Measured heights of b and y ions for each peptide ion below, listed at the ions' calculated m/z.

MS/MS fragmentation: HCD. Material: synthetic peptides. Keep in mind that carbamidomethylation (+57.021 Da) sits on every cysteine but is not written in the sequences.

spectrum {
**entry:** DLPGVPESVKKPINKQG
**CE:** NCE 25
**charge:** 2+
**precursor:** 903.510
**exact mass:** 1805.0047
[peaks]
peak 204.098 2.0 <y2>
peak 229.118 2.0 <b2>
peak 326.171 1.0 <b3>
peak 332.193 3.0 <y3>
peak 383.193 17.0 <b4>
peak 446.236 3.0 <y4>
peak 482.261 23.0 <b5>
peak 656.373 10.0 <y6>
peak 662.883 45.0 <y12^2+>
peak 712.417 2.0 <y13^2+>
peak 784.468 5.0 <y7>
peak 789.454 100.0 <y15^2+>
peak 801.964 10.0 <b15^2+>
peak 845.996 21.0 <y16^2+>
peak 865.994 8.0 <b16^2+>
peak 912.562 4.0 <y8>
peak 1098.663 3.0 <y10>
peak 1150.647 4.0 <b11>
peak 1324.758 34.0 <y12>
}

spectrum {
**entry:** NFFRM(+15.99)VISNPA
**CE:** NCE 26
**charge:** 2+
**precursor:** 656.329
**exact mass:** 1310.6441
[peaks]
peak 187.108 100.0 <y2>
peak 262.119 3.0 <b2>
peak 301.151 7.0 <y3>
peak 388.183 4.0 <y4>
peak 406.200 5.0 <b6^2+>
peak 462.742 4.0 <b7^2+>
peak 501.267 1.0 <y5>
peak 506.258 2.0 <b8^2+>
peak 563.279 3.0 <b9^2+>
peak 565.288 1.0 <b4>
peak 611.805 2.0 <b10^2+>
peak 712.324 1.0 <b5>
peak 811.392 12.0 <b6>
peak 903.472 1.0 <y8>
peak 924.476 27.0 <b7>
peak 1011.508 14.0 <b8>
peak 1050.540 4.0 <y9>
peak 1125.551 75.0 <b9>
}

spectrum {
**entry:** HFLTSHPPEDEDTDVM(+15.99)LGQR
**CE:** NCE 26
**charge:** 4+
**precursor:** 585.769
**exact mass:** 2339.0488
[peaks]
peak 175.119 2.0 <y1>
peak 285.135 4.0 <b2>
peak 310.663 4.0 <y5^2+>
peak 360.199 23.0 <y3>
peak 473.283 21.0 <y4>
peak 581.270 5.0 <b10^2+>
peak 586.298 100.0 <b5>
peak 620.318 21.0 <y5>
peak 645.791 4.0 <b11^2+>
peak 703.305 9.0 <b12^2+>
peak 719.387 3.0 <y6>
peak 723.357 5.0 <b6>
peak 753.828 4.0 <b13^2+>
peak 811.342 44.0 <b14^2+>
peak 834.414 2.0 <y7>
peak 860.876 9.0 <b15^2+>
peak 934.394 3.0 <b16^2+>
}

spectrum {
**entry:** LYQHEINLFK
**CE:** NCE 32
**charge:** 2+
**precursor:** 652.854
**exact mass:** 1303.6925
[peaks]
peak 147.113 57.0 <y1>
peak 277.155 32.0 <b2>
peak 294.181 67.0 <y2>
peak 405.213 9.0 <b3>
peak 407.265 11.0 <y3>
peak 449.725 16.0 <b7^2+>
peak 450.751 41.0 <y7^2+>
peak 506.267 82.0 <b8^2+>
peak 514.780 17.0 <y8^2+>
peak 521.308 26.0 <y4>
peak 542.272 11.0 <b4>
peak 596.311 48.0 <y9^2+>
peak 634.392 32.0 <y5>
peak 671.315 33.0 <b5>
peak 763.435 51.0 <y6>
peak 784.399 20.0 <b6>
peak 898.442 59.0 <b7>
peak 900.494 100.0 <y7>
peak 1011.526 70.0 <b8>
peak 1028.552 32.0 <y8>
peak 1158.594 13.0 <b9>
peak 1191.616 8.0 <y9>
}

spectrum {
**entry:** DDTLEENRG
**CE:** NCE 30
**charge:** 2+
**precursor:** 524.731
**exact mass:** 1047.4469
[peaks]
peak 231.061 25.0 <b2>
peak 232.140 2.0 <y2>
peak 332.109 30.0 <b3>
peak 346.183 14.0 <y3>
peak 359.180 4.0 <y6^2+>
peak 409.704 5.0 <y7^2+>
peak 445.193 2.0 <b4>
peak 475.226 39.0 <y4>
peak 574.235 2.0 <b5>
peak 604.269 100.0 <y5>
peak 717.353 44.0 <y6>
peak 818.400 18.0 <y7>
}